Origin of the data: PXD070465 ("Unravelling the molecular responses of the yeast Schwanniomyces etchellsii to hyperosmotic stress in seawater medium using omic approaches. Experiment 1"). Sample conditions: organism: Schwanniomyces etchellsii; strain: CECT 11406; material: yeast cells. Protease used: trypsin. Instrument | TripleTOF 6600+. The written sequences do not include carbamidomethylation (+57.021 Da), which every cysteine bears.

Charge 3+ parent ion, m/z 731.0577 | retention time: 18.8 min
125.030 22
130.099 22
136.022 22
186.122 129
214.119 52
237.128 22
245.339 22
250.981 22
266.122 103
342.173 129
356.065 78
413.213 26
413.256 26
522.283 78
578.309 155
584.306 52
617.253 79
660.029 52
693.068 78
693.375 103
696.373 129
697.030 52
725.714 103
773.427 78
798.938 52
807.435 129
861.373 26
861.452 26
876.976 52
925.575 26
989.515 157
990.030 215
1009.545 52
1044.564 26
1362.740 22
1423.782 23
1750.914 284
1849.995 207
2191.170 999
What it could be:
- NVQVHQSILEAQAAELRER: probable, 90%
Mods: none; Monoisotopic mass: 2190.1505 Da; Precursor error: +0.3 ppm; Intensity explained: 61%; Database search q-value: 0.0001; Measured neutral mass: 2190.151 Da; Order not shown by the fragments: N1-V2, Q6-E10, A11-A13, A14-R19
Interpreted peaks: 186.122 a2; 214.119 b2; 342.173 b3; 522.283 y9^2+; 578.309 b5; 773.427 y6; 807.435 y14^2+; 989.515 y17^2+; 1750.914 y15; 1849.995 y16; 2191.170 p